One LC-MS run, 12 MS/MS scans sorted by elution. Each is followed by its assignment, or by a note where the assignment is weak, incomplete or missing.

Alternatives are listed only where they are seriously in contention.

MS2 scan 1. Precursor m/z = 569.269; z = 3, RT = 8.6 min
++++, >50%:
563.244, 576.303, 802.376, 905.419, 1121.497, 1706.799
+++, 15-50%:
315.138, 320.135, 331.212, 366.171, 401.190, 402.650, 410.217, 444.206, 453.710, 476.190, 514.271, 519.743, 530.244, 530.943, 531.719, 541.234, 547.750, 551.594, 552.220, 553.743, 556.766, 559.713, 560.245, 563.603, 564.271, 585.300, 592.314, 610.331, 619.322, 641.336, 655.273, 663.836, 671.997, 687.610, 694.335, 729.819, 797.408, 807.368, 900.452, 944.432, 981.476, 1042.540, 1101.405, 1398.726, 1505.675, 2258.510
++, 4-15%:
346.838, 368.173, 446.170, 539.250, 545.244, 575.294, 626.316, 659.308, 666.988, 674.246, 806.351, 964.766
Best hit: TVRW(+31.99)C(+57.02)AVSEHEATK, 85%
Labelled peaks:
* 1121.497 = b9
* 905.419 = b7
* 900.452 = y8
* 401.190 = y7^2
* 1505.675 = y12
* 444.206 = b7-H2O^2
* 585.300 = y5
* 563.603 = p-NH3^3
* 729.819 = b12^2
* 575.294 = b4
* 368.173 = b5^2
* 806.351 = b6

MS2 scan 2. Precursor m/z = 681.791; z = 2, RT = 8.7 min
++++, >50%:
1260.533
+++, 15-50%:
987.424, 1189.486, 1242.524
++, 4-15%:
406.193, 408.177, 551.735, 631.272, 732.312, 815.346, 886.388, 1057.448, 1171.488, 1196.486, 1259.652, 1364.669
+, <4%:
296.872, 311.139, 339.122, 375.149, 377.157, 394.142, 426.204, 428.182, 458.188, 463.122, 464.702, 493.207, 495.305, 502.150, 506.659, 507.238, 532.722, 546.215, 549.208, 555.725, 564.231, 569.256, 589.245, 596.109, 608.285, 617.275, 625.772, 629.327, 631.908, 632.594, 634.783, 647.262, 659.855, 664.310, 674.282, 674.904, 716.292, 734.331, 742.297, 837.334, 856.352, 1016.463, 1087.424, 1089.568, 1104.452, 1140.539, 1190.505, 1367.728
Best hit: (+57.02)-AQDSATYYC(+57.02)AR, 35%
Labelled peaks:
* 886.388 = y7-H2O
* 631.272 = b6
* 732.312 = y5
* 406.193 = y3
* 408.177 = y6-H2O^2
* 815.346 = y6-H2O
* 569.256 = y4

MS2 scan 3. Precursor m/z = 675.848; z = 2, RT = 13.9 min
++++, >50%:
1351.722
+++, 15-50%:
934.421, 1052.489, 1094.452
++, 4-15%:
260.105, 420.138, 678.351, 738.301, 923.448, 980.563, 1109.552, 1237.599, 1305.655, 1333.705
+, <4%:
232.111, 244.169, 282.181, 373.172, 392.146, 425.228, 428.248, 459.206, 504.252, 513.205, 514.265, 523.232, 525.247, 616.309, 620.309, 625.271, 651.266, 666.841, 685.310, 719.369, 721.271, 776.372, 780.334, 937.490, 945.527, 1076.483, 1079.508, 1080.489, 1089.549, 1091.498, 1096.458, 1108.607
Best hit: LK(+57.02)EFGNTLEDK, 60%; (+57.02)-LKEFGNTLEDK, 10%
Labelled peaks, assuming the first:
* 1052.489 = y9
* 1237.599 = y10
* 923.448 = y8
* 282.181 = b2-NH3
* 776.372 = y7
* 428.248 = b3
* 373.172 = y3-H2O
* 666.841 = p-H2O^2
* 1089.549 = b9

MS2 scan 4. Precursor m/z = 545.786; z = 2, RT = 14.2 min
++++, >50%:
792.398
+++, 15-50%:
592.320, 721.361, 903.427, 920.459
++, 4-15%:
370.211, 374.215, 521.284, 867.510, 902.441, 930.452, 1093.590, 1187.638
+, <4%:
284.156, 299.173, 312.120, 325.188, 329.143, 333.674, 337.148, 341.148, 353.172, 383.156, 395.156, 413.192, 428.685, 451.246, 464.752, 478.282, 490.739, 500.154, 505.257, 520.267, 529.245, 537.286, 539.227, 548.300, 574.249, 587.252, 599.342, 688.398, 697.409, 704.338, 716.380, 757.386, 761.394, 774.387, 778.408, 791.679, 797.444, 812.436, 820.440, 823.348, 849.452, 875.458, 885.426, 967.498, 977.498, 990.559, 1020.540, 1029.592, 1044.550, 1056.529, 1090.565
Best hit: (+57.02)-LQAEAFQAR, 70%
Labelled peaks:
* 792.398 = y7
* 920.459 = y8
* 721.361 = y6
* 592.320 = y5
* 903.427 = y8-NH3
* 521.284 = y4
* 902.441 = y8-H2O
* 370.211 = b3
* 374.215 = y3
* 1090.565 = p
* 704.338 = y6-NH3
* 299.173 = b2
* 774.387 = y7-H2O
* 329.143 = int QAE

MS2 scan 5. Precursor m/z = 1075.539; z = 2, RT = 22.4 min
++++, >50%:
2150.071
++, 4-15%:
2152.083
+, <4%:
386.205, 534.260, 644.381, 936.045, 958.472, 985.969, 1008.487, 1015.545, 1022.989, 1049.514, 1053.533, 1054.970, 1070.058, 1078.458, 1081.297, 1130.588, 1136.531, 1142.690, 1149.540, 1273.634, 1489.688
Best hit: AYK(+57.02)SELEEQLTPVAEETR, 10%; AYKSELE(+57.02)EQLTPVAEETR, 5%; AYKSELEE(+57.02)QLTPVAEETR, 5%; AYKSE(+57.02)LEEQLTPVAEETR, 5%
Labelled peaks, assuming the first:
* 2150.071 = p
* 958.472 = y16^2
* 534.260 = y4
* 1015.545 = y9

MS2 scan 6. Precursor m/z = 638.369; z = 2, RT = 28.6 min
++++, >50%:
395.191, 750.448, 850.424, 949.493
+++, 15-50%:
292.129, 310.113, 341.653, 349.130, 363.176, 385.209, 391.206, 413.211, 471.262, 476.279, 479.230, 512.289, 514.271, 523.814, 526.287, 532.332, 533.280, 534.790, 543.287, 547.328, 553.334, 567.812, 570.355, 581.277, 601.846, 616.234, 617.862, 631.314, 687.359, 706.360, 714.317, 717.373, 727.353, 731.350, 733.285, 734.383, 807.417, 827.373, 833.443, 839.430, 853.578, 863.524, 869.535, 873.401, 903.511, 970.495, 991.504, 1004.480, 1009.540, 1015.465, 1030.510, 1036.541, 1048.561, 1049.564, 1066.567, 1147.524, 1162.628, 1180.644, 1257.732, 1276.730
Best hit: LLVVYPWTQR picked at isotope +1, 75%
Labelled peaks:
* 850.424 = y6
* 949.493 = y7
* 687.359 = y5
* 570.355 = b5-H2O
* 1049.564 = y8 13C
* 1048.561 = y8

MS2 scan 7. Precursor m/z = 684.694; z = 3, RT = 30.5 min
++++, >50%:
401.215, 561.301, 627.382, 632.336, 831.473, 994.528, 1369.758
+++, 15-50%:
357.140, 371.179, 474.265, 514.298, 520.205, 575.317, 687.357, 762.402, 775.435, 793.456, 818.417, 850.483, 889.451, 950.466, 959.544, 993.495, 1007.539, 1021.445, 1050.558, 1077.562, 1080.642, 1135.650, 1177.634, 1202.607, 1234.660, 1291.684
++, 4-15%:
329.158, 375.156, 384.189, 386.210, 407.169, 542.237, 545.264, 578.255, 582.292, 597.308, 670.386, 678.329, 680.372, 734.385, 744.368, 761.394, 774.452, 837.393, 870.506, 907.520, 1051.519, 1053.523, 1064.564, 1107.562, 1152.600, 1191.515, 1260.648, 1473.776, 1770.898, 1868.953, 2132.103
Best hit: no reliable match

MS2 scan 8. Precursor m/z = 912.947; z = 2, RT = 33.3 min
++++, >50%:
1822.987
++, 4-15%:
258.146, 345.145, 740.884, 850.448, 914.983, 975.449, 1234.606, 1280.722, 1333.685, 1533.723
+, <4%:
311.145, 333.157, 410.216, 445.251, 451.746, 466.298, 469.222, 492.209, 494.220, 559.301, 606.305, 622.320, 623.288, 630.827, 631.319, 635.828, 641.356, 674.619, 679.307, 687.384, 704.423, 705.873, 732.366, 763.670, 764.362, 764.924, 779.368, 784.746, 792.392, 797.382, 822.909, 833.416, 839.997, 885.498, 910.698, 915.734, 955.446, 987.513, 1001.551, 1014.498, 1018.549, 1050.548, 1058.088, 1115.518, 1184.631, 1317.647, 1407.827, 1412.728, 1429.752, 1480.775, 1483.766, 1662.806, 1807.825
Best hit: YKPFSQVPTGEVFYY, 75%
Labelled peaks:
* 1333.685 = b12
* 975.449 = y8
* 1234.606 = b11
* 850.448 = b7
* 740.884 = b13^2
* 345.145 = y2
* 1533.723 = y13
* 822.909 = y14-NH3^2
* 1480.775 = b13
* 833.416 = b7-NH3
* 492.209 = y3
* 732.366 = b13-NH3^2

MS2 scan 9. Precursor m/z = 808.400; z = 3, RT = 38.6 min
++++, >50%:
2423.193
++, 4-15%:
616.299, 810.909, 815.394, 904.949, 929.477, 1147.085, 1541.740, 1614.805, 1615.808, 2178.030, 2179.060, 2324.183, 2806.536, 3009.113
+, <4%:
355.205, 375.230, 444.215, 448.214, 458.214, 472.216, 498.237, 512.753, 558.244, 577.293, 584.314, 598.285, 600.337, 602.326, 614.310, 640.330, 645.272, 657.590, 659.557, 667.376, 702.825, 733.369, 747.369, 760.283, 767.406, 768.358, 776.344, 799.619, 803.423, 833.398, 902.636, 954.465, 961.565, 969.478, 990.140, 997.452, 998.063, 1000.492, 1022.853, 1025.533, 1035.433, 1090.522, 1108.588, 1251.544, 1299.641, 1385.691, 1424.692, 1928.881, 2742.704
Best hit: MLEEIMKYE(+57.02)ASILTHDSSIR, 30%
Labelled peaks:
* 2423.193 = p
* 2179.060 = y18
* 616.299 = b5
* 815.394 = y7
* 1385.691 = y12
* 577.293 = y5
* 375.230 = y3
* 598.285 = b5-H2O
* 1025.533 = y17^2

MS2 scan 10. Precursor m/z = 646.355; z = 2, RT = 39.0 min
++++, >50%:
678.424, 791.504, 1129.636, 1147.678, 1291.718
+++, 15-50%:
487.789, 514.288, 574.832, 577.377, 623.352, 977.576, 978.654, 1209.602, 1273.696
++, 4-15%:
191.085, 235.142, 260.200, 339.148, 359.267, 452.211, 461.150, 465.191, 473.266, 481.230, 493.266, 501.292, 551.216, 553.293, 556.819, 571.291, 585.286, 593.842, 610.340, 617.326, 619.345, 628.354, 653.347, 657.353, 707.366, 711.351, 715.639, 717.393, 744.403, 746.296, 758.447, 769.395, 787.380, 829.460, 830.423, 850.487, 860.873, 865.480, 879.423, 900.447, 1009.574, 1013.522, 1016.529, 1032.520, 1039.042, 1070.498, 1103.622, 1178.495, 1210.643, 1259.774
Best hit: GSST(-18.01)WLTAFVLK, 35%; GSS(-18.01)TWLTAFVLK, 30%; GS(-18.01)STWLTAFVLK, 20%
Labelled peaks, assuming the first:
* 1291.718 = p
* 678.424 = y6
* 791.504 = y7
* 1129.636 = y10-H2O
* 577.377 = y5
* 977.576 = y8
* 359.267 = y3
* 1032.520 = b10
* 260.200 = y2

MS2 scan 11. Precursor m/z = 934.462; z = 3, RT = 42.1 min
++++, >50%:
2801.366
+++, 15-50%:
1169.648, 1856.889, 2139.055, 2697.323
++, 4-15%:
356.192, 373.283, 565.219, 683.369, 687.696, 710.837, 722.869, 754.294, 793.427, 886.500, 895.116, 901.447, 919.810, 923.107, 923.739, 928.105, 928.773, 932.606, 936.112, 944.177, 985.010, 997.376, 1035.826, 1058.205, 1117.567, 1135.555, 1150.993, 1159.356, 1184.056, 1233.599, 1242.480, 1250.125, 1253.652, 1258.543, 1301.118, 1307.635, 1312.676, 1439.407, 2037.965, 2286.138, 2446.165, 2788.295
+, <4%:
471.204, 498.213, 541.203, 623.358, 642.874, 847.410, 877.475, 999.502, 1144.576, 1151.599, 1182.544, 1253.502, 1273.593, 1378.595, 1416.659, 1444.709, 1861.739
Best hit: QAGVC(+57.02)FGDSGSPLVC(+57.02)N(-17.03)GLIHGIASFVR, 35%
Labelled peaks:
* 2801.366 = p
* 2139.055 = y21
* 2286.138 = y22
* 2446.165 = y23
* 356.192 = b4
* 886.500 = y8
* 1258.543 = b13-H2O
* 928.773 = p-NH3^3
* 1182.544 = b24-NH3^2
* 498.213 = b5-H2O

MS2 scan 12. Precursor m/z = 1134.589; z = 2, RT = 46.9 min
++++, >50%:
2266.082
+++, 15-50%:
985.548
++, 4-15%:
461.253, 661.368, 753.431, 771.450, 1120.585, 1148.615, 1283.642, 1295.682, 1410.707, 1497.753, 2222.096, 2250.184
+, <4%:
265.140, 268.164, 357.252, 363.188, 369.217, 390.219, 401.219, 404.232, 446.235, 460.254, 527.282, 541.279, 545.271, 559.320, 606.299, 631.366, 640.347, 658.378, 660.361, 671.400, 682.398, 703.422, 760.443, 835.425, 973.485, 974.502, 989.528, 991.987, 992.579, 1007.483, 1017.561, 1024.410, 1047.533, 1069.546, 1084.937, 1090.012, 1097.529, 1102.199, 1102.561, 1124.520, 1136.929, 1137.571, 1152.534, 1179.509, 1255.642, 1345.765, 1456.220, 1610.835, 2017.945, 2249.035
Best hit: no confident match

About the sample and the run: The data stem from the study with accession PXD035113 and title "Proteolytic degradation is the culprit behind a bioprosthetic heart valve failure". Biological source: Homo sapiens. Leaflet tissue homogenised in T-PER with protease inhibitors, acetone precipitation, urea, DTT/iodoacetamide, trypsin digestion, C18 ZipTip desalting; nanoUHPLC C18 (Bruker Fifteen column), timsTOF Pro DDA-PASEF, positive mode. Cleavage enzyme: trypsin.